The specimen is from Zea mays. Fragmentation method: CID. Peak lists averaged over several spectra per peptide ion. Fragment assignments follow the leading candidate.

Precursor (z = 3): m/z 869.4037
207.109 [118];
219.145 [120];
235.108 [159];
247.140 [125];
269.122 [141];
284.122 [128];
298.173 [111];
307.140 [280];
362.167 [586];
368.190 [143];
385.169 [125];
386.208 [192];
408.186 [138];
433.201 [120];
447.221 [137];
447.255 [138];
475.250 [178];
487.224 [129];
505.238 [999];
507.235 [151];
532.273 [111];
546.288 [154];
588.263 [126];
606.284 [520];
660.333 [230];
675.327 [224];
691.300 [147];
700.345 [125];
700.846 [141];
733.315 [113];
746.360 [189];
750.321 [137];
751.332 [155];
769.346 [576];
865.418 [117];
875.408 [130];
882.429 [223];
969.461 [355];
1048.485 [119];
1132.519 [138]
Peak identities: 307.140 = y2, 408.186 = y3, 505.238 = y4, 606.284 = y5, 769.346 = y6, 882.429 = y7, 969.461 = y8, 1132.519 = y9, 247.140 = b2, 362.167 = b3, 475.250 = b4, 546.288 = b5, 675.327 = b6, 746.360 = b7, 875.408 = b8, 487.224 = y4-H2O, 751.332 = y6-H2O, 433.201 = y7-NH3++, 219.145 = a2, 447.255 = a4, 207.109 = AY-CO internal, 235.108 = AY internal, 447.221 = FDIA internal
Best candidate: VFDIAEAEEGNIDAYSIYTPTC(+57.02)K [high]
Mods: carbamidomethylation on C22
Molecular formula: C115H172N26O41S
Calculated mass: 2605.1894 Da
Explained intensity: 71%
Order not fixed by the main ion series: V1-F2, E9-A14, C22-K23